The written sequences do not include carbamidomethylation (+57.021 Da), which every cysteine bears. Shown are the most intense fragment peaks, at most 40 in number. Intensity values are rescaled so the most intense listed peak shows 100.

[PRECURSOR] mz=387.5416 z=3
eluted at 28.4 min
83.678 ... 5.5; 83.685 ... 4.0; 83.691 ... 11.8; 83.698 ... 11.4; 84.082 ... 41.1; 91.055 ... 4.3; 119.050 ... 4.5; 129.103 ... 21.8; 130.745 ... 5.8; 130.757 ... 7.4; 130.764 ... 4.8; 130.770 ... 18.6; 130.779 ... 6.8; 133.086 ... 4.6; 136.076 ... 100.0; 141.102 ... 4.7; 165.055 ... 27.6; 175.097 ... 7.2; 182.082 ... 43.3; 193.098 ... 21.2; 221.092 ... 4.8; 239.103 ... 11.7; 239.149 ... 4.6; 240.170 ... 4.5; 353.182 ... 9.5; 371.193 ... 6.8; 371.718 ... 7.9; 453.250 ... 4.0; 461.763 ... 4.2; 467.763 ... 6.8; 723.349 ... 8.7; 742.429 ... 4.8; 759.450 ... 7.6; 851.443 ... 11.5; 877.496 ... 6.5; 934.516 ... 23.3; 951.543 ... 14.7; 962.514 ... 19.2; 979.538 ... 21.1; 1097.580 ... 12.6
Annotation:
imm Y 136.076
y1 182.082
imm K-NH3 84.082
b2++ 129.103
b9 979.538
b9-NH3 962.514
a9 951.543
y2 239.103
b7-NH3++ 371.718
b7 759.450
b7-NH3 742.429
y2-H2O 221.092
b2-NH3 240.170
b8++ 461.763
b8-NH3++ 453.250
Proposed peptide: KKYGPKGYGY (high, 99%)
PTMs: none
Chemical formula: C56H81N13O14
Error: +0.3 ppm
Cleavages seen: 4 of 9
Measured neutral mass: 1159.603 Da

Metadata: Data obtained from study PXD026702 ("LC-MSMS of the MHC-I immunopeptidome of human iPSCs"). The sample was obtained from Homo sapiens. Conditions of this sample: strain: Fibro-iPSC; material: cells; treatment: interferon gamma; dose: 40 ng/mL; time: 72 hours; extract: MHC class I immunoprecipitation (W6/32). The samples were not digested with a protease. Note that the instrument was Q Exactive HF.